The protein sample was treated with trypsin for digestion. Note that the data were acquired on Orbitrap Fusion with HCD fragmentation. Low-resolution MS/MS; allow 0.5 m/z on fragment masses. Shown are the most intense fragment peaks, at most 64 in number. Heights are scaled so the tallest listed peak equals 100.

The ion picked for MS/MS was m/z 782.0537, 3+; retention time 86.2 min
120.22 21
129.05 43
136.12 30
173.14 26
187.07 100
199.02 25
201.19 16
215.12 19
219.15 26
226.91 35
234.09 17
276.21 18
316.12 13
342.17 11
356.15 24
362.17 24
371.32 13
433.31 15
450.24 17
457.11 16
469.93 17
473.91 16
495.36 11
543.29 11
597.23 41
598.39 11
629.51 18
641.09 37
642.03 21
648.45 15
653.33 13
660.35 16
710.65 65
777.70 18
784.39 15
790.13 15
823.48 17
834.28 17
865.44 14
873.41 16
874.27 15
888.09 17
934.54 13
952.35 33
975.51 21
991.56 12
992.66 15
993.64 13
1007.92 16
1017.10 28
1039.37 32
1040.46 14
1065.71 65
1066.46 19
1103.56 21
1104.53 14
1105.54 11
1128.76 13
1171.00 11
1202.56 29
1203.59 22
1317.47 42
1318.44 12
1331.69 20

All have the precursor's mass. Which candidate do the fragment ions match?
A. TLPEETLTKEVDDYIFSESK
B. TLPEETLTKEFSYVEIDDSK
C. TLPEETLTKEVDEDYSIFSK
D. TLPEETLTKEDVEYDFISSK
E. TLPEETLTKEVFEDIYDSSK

A.

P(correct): 0.99
Fragment annotation: 120.22 imm. F, 129.05 y1-H2O, 136.12 imm. Y, 187.07 a2, 215.12 b2, 234.09 y2, 433.31 y4-NH3, 450.24 y4, 597.23 y5, 598.39 y5 M+1, 653.33 b6-H2O, 710.65 y6, 784.39 b7, 865.44 b15-H2O 2+, 873.41 y7, 888.09 y15 2+, 952.35 y16 2+, 991.56 b17 2+, 1017.10 y17 2+, 1065.71 y18 2+, 1103.56 y9, 1104.53 y9 M+1, 1202.56 y10, 1203.59 y10 M+1, 1331.69 y11